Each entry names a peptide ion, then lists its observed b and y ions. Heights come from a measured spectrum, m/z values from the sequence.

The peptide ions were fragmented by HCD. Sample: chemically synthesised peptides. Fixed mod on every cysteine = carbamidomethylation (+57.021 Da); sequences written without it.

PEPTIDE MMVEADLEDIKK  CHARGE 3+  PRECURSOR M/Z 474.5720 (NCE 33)
moz:147.113; RelativeIntensity:38; ion:y1 | moz:194.650; RelativeIntensity:5; ion:y3(2+) | moz:252.163; RelativeIntensity:3; ion:y4(2+) | moz:263.088; RelativeIntensity:77; ion:b2 |
moz:275.208; RelativeIntensity:62; ion:y2 | moz:362.157; RelativeIntensity:17; ion:b3 | moz:373.226; RelativeIntensity:17; ion:y6(2+) | moz:388.292; RelativeIntensity:48; ion:y3 |
moz:430.740; RelativeIntensity:10; ion:y7(2+) | moz:466.258; RelativeIntensity:22; ion:y8(2+) | moz:491.199; RelativeIntensity:8; ion:b4 | moz:503.319; RelativeIntensity:60; ion:y4 |
moz:530.780; RelativeIntensity:18; ion:y9(2+) | moz:562.236; RelativeIntensity:3; ion:b5 | moz:580.314; RelativeIntensity:27; ion:y10(2+) | moz:632.361; RelativeIntensity:75; ion:y5 |
moz:645.834; RelativeIntensity:7; ion:y11(2+) | moz:677.263; RelativeIntensity:10; ion:b6 | moz:745.445; RelativeIntensity:47; ion:y6 | moz:860.472; RelativeIntensity:50; ion:y7 |
moz:931.509; RelativeIntensity:100; ion:y8 | moz:1060.552; RelativeIntensity:68; ion:y9 | moz:1159.620; RelativeIntensity:8; ion:y10

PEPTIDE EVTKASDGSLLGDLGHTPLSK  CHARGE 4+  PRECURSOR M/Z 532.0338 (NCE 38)
moz:147.113; RelativeIntensity:76; ion:y1 | moz:228.134; RelativeIntensity:10; ion:y6(3+) | moz:229.118; RelativeIntensity:14; ion:b2 | moz:234.145; RelativeIntensity:72; ion:y2 |
moz:247.141; RelativeIntensity:10; ion:y7(3+) | moz:341.698; RelativeIntensity:22; ion:y6(2+) | moz:347.229; RelativeIntensity:11; ion:y3 | moz:370.208; RelativeIntensity:21; ion:y7(2+) |
moz:426.751; RelativeIntensity:36; ion:y8(2+) | moz:444.282; RelativeIntensity:100; ion:y4 | moz:484.264; RelativeIntensity:15; ion:y9(2+) | moz:512.775; RelativeIntensity:69; ion:y10(2+) |
moz:545.329; RelativeIntensity:38; ion:y5 | moz:569.317; RelativeIntensity:43; ion:y11(2+) | moz:599.323; RelativeIntensity:9; ion:y18(3+) | moz:625.859; RelativeIntensity:6; ion:y12(2+) |
moz:682.388; RelativeIntensity:18; ion:y6 | moz:739.410; RelativeIntensity:48; ion:y7 | moz:755.399; RelativeIntensity:8; ion:y15(2+) | moz:852.494; RelativeIntensity:15; ion:y8 |
moz:875.411; RelativeIntensity:7; ion:b9 | moz:967.521; RelativeIntensity:7; ion:y9 | moz:1024.542; RelativeIntensity:26; ion:y10

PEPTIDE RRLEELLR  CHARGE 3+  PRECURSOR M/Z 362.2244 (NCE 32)
moz:157.108; RelativeIntensity:19; ion:b2(2+) | moz:175.119; RelativeIntensity:100; ion:y1 | moz:278.172; RelativeIntensity:21; ion:b4(2+) | moz:288.203; RelativeIntensity:64; ion:y2 |
moz:342.693; RelativeIntensity:97; ion:b5(2+) | moz:399.235; RelativeIntensity:38; ion:b6(2+) | moz:401.287; RelativeIntensity:55; ion:y3 | moz:455.777; RelativeIntensity:15; ion:b7(2+) |
moz:464.782; RelativeIntensity:28; ion:y7(2+) | moz:530.330; RelativeIntensity:45; ion:y4 | moz:659.372; RelativeIntensity:20; ion:y5 | moz:684.379; RelativeIntensity:6; ion:b5 |
moz:772.456; RelativeIntensity:13; ion:y6

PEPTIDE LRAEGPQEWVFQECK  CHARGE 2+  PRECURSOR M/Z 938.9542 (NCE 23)
moz:307.143; RelativeIntensity:100; ion:y2 | moz:436.186; RelativeIntensity:46; ion:y3 | moz:470.272; RelativeIntensity:64; ion:b4 | moz:564.245; RelativeIntensity:31; ion:y4 |
moz:711.313; RelativeIntensity:81; ion:y5 | moz:810.381; RelativeIntensity:18; ion:y6 | moz:865.901; RelativeIntensity:20; ion:b14(2+) | moz:881.448; RelativeIntensity:38; ion:b8 |
moz:996.461; RelativeIntensity:20; ion:y7 | moz:1067.527; RelativeIntensity:21; ion:b9 | moz:1166.595; RelativeIntensity:57; ion:b10 | moz:1313.664; RelativeIntensity:17; ion:b11 |
moz:1407.636; RelativeIntensity:40; ion:y11 | moz:1441.722; RelativeIntensity:20; ion:b12 | moz:1570.765; RelativeIntensity:43; ion:b13

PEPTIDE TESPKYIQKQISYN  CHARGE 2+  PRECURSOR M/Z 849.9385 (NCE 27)
moz:133.061; RelativeIntensity:24; ion:y1 | moz:231.098; RelativeIntensity:59; ion:b2 | moz:296.124; RelativeIntensity:46; ion:y2 | moz:318.130; RelativeIntensity:30; ion:b3 |
moz:383.156; RelativeIntensity:31; ion:y3 | moz:415.182; RelativeIntensity:4; ion:b4 | moz:474.245; RelativeIntensity:6; ion:b8(2+) | moz:496.240; RelativeIntensity:20; ion:y4 |
moz:538.293; RelativeIntensity:3; ion:b9(2+) | moz:543.277; RelativeIntensity:8; ion:b5 | moz:602.322; RelativeIntensity:40; ion:b10(2+) | moz:624.299; RelativeIntensity:17; ion:y5 |
moz:642.851; RelativeIntensity:10; ion:y10(2+) | moz:658.864; RelativeIntensity:67; ion:b11(2+) | moz:691.377; RelativeIntensity:100; ion:y11(2+) | moz:702.380; RelativeIntensity:44; ion:b12(2+) |
moz:706.341; RelativeIntensity:34; ion:b6 | moz:734.893; RelativeIntensity:96; ion:y12(2+) | moz:752.394; RelativeIntensity:34; ion:y6 | moz:783.912; RelativeIntensity:68; ion:b13(2+) |
moz:799.415; RelativeIntensity:5; ion:y13(2+) | moz:819.425; RelativeIntensity:53; ion:b7 | moz:880.452; RelativeIntensity:28; ion:y7 | moz:947.483; RelativeIntensity:42; ion:b8 |
moz:993.536; RelativeIntensity:25; ion:y8 | moz:1075.578; RelativeIntensity:31; ion:b9 | moz:1156.600; RelativeIntensity:24; ion:y9 | moz:1203.637; RelativeIntensity:25; ion:b10 |
moz:1284.695; RelativeIntensity:5; ion:y10 | moz:1316.721; RelativeIntensity:32; ion:b11 | moz:1381.747; RelativeIntensity:12; ion:y11 | moz:1403.753; RelativeIntensity:9; ion:b12 |
moz:1468.779; RelativeIntensity:6; ion:y12

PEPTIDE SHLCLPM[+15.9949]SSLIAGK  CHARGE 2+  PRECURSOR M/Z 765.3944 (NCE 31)
moz:147.113; RelativeIntensity:8; ion:y1 | moz:204.134; RelativeIntensity:24; ion:y2 | moz:225.098; RelativeIntensity:100; ion:b2 | moz:275.171; RelativeIntensity:31; ion:y3 |
moz:338.182; RelativeIntensity:50; ion:b3 | moz:388.255; RelativeIntensity:9; ion:y4 | moz:428.196; RelativeIntensity:3; ion:b7(2+) | moz:498.213; RelativeIntensity:33; ion:b4 |
moz:501.340; RelativeIntensity:3; ion:y5 | moz:515.228; RelativeIntensity:2; ion:b9(2+) | moz:588.372; RelativeIntensity:2; ion:y6 | moz:611.297; RelativeIntensity:32; ion:b5 |
moz:721.878; RelativeIntensity:6; ion:y13(2+) | moz:919.492; RelativeIntensity:43; ion:y9 | moz:1029.449; RelativeIntensity:2; ion:b9 | moz:1032.576; RelativeIntensity:12; ion:y10 |
moz:1142.533; RelativeIntensity:10; ion:b10 | moz:1192.606; RelativeIntensity:22; ion:y11 | moz:1255.617; RelativeIntensity:7; ion:b11 | moz:1305.691; RelativeIntensity:21; ion:y12